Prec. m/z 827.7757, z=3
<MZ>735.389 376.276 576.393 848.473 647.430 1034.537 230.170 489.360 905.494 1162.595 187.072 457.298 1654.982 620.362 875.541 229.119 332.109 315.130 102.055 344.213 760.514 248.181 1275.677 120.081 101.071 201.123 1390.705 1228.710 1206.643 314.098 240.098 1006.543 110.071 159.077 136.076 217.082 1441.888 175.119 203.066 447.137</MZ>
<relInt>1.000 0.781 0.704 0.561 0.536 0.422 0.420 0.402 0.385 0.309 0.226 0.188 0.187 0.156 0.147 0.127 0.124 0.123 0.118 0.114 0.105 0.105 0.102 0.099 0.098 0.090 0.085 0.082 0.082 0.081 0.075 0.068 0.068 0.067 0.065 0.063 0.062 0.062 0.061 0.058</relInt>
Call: (tmt)-NLYDIGEQLDSEDLASLK(tmt) (prob. 99%)
Mods: a TMT 6/10/11-plex tag on the N-terminus and a TMT 6/10/11-plex tag on K18
Chemical formula: C103[13C]8H179N23[15N]2O38
Error: +0.0 ppm
Bonds covered: 16 of 17
From protein: Caspase-8 (CASP8, Q14790)
Protein positions: 6-23
Observed mass: 2480.305 Da
Matched peaks: 735.389: b4, 376.276: y1, 576.393: y3, 848.473: b5, 647.430: y4, 1034.537: b7, 230.170: tag ion, 489.360: y2, 905.494: b6, 1162.595: b8, 187.072: int GE, 457.298: b2, 620.362: b3, 875.541: y6, 229.119: int DI, 332.109: int DSE, 315.130: int GEQ, 102.055: imm(E), 344.213: b1, 760.514: y5, 1275.677: b9, 101.071: imm(Q), 201.123: int SL, 1390.705: b10, 1206.643: y9, 314.098: int DSE-H2O, 1006.543: a7, 159.077: int AS, 136.076: imm(Y), 217.082: int SE, 203.066: int DS, 447.137: int DSED

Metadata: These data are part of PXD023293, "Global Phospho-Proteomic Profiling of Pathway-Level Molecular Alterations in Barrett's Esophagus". Species of origin: Homo sapiens. Biopsies lysed in 8 M urea, homogenized, reduced/alkylated, trypsin digested, TMT-11plex labelled and pooled; offline reverse-phase fractionation (discovery cohort); TiO2 phosphopeptide enrichment; Easy nLC 1200 nanoflow LC on Q Exactive HF-X, HCD; MaxQuant search. Sample conditions: material: esophageal biopsy; multiplexed: Barrett's esophagus, paired adjacent normal and non-Barrett's control biopsies. Protein cleavage by trypsin. The instrument in this experiment was Q Exactive HF-X. The software merged each recognised isotope cluster into one peak at charge 1.